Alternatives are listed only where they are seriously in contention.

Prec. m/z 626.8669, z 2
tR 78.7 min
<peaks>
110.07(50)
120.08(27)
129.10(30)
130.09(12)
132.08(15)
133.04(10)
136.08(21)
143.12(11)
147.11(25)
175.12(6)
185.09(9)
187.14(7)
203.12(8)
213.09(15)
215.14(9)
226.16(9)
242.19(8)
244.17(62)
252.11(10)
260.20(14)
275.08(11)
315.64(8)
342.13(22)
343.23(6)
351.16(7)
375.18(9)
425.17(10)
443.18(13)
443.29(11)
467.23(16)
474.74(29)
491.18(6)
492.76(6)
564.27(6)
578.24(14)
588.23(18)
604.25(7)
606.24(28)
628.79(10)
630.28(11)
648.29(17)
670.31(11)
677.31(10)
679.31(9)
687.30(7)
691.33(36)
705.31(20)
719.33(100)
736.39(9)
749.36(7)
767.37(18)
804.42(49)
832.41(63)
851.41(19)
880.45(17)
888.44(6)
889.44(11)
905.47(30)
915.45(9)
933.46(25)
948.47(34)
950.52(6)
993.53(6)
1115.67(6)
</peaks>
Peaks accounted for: [(147.11, "y1 +K"), (260.20, "y2 +L"), (1115.67, "y10"), (252.11, "b2 +HN"), (767.37, "b7"), (880.45, "b8 +I"), (993.53, "b9 +I"), (129.10, "y1-H2O"), (130.09, "y1-NH3"), (242.19, "y2-H2O"), (749.36, "b7-H2O"), (375.18, "b7-H2O++"), (110.07, "immonium H")]
Peptide call: HNETITAIILK
Estimated probability: 90%
Runners-up: none close
Formula: C56H97N15O17
Intensity explained: 19%
Bond coverage: 6 of 10
Measured neutral mass: 1251.719 Da
Peptide ends: one end was not made by the enzyme
Order not fixed by the main ion series: E3-A7

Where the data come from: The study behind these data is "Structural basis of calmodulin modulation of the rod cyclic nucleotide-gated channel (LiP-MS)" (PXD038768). The sample material stems from Bos taurus. Experimental condition: material: rod outer segment membranes. The proteins were cleaved with trypsin. Fragmentation was carried out by HCD, with Orbitrap Exploris 480 as the instrument.